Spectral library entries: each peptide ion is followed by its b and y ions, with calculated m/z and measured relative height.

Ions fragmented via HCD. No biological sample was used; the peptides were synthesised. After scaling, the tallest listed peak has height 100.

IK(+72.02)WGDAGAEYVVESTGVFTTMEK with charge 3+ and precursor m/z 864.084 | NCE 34
147.113 27 y1
276.155 19 y2
314.207 40 b2
400.701 7 b7++
407.196 17 y3
436.219 16 b8++
500.740 18 b9++
508.244 25 y4
582.272 12 b10++
609.291 34 y5
631.806 12 b11++
672.335 9 b5
743.372 16 b6
756.360 42 y6
800.394 30 b7
855.428 22 y7
871.431 31 b8
912.450 59 y8
1000.473 100 b9
1013.497 36 y9
1100.529 44 y10
1163.537 39 b10
1229.572 29 y11
1262.605 22 b11
1328.640 38 y12

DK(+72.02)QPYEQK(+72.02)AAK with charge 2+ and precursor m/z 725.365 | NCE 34
147.113 5 y1
218.150 7 y2
289.187 5 y3
316.150 54 b2
444.209 18 b3
455.237 1 y7++
481.217 1 b7++
489.303 10 y4
503.764 5 y8++
541.262 1 b4
617.362 9 y5
746.404 10 y6
909.468 8 y7
1006.520 100 y8
1134.579 6 y9
1161.542 1 b8

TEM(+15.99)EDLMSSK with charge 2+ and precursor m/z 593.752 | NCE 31
147.113 100 y1
231.098 86 b2
234.145 38 y2
321.177 59 y3
378.133 9 b3
452.217 27 y4
478.707 3 y8++
565.301 34 y5
622.202 4 b5
680.328 24 y6
735.287 2 b6
809.371 35 y7
956.406 56 y8
1085.449 3 y9

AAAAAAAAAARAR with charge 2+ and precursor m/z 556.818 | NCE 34
143.081 6 b2
175.119 35 y1
214.119 10 b3
285.156 65 b4
356.193 100 b5
427.230 43 b6
498.267 18 b7
569.304 8 b8